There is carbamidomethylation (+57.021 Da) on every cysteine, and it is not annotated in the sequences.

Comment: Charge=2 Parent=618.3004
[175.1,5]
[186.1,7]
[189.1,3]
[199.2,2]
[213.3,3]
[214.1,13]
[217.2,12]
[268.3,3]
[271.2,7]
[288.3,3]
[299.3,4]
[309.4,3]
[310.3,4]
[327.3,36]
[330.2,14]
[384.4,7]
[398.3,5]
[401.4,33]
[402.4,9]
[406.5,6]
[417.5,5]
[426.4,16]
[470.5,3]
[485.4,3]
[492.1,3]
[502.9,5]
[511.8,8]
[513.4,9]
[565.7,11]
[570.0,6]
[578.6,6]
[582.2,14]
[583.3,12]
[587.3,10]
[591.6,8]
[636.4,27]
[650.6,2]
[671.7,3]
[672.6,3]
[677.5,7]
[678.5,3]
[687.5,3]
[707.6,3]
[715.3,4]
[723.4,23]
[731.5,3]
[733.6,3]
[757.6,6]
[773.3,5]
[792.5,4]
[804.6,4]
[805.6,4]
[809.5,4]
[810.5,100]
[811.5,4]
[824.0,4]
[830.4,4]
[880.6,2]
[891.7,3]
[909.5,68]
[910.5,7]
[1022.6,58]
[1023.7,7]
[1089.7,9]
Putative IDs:
#1 NVLVSSN[+0.9840]DCVK [98%]
Calculated mass: 1234.5864 Da; Precursor error: -0.1 ppm; Intensity explained: 62%; Cleavages seen: 7 of 10; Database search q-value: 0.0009; Protein: Focal adhesion kinase 1 (PTK2, Q05397); Species: Homo sapiens; Neutral mass: 1234.586 Da; Stretches of unproven order: N1-V2, N7-D8, C9-V10
Peak annotations: 186.1 is a2, 214.1 is b2, 299.3 is a3, 309.4 is b3-18, 310.3 is b3-17, 327.3 is b3, 398.3 is a4, 426.4 is b4, 485.4 is a5, 511.8 is y9^2, 513.4 is b5, 636.4 is y5, 687.5 is a7, 723.4 is y6, 792.5 is y7-18, 810.5 is y7, 811.5 is y7 iso1, 830.4 is b8, 909.5 is y8, 910.5 is y8 iso1, 1022.6 is y9, 1023.7 is y9 iso1, 1089.7 is b10

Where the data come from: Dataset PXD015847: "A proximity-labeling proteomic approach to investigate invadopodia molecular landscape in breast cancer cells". The analysed material came from Homo sapiens. Sample conditions: strain: MDA-MB-231; material: cells; extract: avidin pulldown of biotinylated proteins. Proteolytic enzyme: trypsin. The instrument was LTQ Orbitrap Velos. Low-resolution MS/MS; allow 0.5 m/z on fragment masses.